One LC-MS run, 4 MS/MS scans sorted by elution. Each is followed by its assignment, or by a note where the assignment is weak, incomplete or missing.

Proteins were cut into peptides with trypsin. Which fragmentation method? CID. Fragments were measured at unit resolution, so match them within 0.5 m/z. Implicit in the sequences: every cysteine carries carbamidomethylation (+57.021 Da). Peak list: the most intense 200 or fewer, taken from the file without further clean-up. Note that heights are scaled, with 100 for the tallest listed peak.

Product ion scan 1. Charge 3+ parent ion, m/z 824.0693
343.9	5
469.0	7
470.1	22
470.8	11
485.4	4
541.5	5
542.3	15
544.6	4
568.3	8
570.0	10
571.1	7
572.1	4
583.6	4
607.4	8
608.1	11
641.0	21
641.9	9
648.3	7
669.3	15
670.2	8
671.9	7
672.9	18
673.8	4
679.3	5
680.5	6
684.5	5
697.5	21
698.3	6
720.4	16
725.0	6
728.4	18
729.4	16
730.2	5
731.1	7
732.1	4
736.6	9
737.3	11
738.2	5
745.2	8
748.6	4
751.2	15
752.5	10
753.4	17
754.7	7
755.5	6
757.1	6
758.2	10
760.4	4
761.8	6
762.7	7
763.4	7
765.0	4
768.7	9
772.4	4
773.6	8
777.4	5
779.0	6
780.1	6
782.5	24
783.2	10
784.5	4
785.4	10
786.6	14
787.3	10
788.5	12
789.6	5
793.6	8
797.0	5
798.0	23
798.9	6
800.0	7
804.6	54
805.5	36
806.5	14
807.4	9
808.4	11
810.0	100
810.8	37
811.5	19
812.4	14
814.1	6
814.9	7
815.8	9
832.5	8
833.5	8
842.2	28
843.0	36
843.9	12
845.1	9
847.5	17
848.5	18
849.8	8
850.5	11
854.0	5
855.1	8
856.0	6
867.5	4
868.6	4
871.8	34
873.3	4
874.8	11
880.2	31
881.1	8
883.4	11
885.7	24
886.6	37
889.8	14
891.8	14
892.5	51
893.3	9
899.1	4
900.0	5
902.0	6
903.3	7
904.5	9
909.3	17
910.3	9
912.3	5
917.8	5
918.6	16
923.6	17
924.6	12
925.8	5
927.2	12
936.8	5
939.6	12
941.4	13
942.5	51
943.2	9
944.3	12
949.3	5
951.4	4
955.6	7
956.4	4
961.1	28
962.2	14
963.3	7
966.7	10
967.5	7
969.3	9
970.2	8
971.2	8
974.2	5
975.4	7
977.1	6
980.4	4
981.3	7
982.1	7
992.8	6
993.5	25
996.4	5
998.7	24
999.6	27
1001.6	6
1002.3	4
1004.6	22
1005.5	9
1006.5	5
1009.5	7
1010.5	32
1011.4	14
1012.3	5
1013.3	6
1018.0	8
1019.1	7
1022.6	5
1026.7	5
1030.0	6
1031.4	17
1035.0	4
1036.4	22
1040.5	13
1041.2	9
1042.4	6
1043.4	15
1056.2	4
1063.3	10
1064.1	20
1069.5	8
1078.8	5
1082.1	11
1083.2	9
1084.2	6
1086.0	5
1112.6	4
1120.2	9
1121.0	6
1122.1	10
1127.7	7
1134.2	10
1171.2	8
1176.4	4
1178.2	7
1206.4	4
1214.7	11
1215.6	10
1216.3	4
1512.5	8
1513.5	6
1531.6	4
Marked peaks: no assignments
Shortlist: none found

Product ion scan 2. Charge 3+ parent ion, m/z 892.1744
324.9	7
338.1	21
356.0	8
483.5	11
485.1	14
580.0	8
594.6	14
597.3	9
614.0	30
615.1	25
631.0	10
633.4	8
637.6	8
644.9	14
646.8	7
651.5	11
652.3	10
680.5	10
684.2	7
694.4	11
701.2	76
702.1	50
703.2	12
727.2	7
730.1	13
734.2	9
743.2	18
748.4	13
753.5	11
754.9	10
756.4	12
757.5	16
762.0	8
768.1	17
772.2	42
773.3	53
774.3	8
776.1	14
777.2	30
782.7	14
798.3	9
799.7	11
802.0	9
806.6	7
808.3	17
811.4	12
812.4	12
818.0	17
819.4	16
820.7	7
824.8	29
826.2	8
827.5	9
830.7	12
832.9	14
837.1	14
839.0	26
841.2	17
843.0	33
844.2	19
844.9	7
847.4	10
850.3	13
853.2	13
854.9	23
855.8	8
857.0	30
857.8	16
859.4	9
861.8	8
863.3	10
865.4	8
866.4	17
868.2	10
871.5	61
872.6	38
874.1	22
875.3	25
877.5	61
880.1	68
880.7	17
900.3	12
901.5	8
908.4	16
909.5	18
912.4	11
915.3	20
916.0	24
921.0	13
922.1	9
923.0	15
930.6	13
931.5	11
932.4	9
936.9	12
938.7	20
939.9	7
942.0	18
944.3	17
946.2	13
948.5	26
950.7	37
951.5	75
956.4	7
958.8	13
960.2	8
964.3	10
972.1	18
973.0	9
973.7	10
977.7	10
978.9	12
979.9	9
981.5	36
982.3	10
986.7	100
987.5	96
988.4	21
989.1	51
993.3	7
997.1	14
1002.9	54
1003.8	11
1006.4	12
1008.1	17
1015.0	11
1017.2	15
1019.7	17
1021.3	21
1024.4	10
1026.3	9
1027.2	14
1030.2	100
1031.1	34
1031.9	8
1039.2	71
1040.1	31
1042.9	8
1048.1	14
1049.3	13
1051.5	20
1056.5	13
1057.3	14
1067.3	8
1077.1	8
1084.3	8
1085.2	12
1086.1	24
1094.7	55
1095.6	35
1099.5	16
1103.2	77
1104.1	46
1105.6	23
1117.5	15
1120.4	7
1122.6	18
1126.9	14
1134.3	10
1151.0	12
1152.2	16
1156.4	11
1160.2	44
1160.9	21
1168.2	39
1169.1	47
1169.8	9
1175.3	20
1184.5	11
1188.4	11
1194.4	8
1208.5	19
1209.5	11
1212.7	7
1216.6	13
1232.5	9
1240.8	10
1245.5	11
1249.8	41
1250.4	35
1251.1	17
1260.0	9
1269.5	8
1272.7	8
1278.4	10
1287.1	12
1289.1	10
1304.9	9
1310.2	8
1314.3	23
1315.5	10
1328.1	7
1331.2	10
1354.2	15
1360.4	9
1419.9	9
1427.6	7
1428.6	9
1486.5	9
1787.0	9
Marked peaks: no assignments
Shortlist: unassigned

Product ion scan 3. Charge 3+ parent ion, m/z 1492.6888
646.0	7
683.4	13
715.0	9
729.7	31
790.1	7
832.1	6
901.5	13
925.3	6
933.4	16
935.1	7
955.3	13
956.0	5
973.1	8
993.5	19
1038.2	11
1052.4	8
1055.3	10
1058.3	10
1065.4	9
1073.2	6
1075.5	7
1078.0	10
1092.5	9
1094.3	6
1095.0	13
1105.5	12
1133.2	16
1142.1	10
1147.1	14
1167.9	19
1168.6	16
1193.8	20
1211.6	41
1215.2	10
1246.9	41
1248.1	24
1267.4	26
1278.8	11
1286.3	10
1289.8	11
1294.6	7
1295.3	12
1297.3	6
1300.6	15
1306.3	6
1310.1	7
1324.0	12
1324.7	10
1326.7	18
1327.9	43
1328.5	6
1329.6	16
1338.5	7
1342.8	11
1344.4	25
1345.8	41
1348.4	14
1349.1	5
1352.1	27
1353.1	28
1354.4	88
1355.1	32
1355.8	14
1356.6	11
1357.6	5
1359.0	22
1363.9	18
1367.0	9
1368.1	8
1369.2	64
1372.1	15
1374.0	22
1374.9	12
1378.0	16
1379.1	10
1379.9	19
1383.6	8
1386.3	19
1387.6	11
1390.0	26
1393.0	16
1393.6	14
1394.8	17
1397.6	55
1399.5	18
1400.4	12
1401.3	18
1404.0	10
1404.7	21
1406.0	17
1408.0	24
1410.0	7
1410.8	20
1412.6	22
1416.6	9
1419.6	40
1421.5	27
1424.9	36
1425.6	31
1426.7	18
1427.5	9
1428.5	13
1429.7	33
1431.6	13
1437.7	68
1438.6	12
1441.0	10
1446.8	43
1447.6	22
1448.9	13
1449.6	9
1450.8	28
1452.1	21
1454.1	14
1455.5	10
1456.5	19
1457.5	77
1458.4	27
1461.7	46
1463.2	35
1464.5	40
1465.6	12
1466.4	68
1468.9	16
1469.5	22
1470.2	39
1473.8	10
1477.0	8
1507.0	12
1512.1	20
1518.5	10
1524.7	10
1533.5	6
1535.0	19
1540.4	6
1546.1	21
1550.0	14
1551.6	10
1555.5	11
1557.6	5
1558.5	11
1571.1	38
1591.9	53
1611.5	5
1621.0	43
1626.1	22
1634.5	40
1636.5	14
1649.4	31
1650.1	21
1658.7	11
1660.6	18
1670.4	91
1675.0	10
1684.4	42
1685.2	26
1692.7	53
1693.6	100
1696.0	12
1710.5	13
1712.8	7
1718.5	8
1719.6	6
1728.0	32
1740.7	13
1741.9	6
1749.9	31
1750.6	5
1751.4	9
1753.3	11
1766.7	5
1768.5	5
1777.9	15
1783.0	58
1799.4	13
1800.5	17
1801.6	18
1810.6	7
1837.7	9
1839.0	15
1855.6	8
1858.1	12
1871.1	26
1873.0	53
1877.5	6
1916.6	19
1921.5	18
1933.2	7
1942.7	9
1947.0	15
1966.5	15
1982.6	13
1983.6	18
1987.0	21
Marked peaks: y10 (1211.6); y22++ (1246.9); b25++ (1338.5); y24++ (1354.4); y27++ (1535.0); y29++ (1650.1); y30++ (1693.6); y31++ (1749.9); y32++ (1800.5); y34++ (1921.5); y35++ (1987.0)
Shortlist:
1. TSVSEMLETLSDDDFVN(deam)VASFN(deam)SNAQDVSCFQHLVQANVR (0.20)
2. TSVSEMLETLSDDDFVN(deam)VASFNSNAQDVSCFQHLVQANVR selected as M+1 (0.15)
3. TSVSEMLETLSDDDFVN(deam)VASFNSNAQDVSCFQHLVQAN(deam)VR (0.10)
4. TSVSEMLETLSDDDFVN(deam)VASFNSNAQ(deam)DVSCFQHLVQANVR (0.10)
5. anything else (0.45)

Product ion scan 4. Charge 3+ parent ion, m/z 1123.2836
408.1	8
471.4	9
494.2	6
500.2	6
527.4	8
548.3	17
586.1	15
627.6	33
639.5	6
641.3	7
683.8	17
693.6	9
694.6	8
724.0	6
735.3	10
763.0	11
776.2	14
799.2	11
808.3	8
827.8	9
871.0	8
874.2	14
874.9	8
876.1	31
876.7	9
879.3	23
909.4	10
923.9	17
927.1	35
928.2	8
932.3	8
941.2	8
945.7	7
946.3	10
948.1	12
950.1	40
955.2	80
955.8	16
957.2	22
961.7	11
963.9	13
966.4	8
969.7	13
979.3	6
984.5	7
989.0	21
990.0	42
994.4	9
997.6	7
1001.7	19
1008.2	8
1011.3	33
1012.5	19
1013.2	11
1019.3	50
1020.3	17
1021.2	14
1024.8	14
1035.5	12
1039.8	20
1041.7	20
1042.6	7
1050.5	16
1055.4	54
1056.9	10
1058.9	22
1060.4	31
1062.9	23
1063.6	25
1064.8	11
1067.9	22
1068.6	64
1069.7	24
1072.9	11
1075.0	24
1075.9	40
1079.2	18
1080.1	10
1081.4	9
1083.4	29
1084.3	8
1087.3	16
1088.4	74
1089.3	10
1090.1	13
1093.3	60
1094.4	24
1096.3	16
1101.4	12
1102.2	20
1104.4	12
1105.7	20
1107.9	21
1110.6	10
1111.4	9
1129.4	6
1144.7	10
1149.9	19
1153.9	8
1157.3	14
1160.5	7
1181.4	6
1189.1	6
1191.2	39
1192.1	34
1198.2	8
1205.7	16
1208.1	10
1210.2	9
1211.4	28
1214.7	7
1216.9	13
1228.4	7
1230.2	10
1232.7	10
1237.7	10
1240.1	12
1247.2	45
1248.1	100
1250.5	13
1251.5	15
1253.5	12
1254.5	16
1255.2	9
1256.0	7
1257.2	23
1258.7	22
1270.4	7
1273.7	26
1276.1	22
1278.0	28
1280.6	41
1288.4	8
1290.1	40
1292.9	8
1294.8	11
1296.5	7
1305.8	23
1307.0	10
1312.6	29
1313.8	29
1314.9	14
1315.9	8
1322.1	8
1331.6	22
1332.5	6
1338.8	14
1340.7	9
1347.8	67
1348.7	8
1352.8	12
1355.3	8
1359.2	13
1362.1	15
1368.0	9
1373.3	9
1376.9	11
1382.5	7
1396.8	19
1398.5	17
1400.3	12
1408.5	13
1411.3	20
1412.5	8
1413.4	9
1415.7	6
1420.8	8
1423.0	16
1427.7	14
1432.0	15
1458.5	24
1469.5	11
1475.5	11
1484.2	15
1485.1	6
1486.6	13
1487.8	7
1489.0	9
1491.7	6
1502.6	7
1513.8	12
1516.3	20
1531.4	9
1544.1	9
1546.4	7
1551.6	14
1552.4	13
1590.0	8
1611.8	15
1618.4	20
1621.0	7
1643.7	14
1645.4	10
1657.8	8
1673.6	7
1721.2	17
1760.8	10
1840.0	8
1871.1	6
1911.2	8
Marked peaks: y4 (548.3); y11++ (627.6); y16++ (876.1); y18++ (955.2); y28+++ (990.0); b20++ (1001.7); y19++ (1019.3); y22++ (1191.2); y23++ (1248.1); y11 (1253.5); b25++ (1254.5); b26++ (1290.1); y25++ (1347.8); y28++ (1484.2)
Shortlist:
1. VSTLDSASILLMVQ(deam)GTVTAIIPSAHAEIPLYR (0.30)
2. VSTLDSASILLMVQGTVTAIIPSAHAEIPLYR selected as M+1 (0.10)
3. anything else (0.60)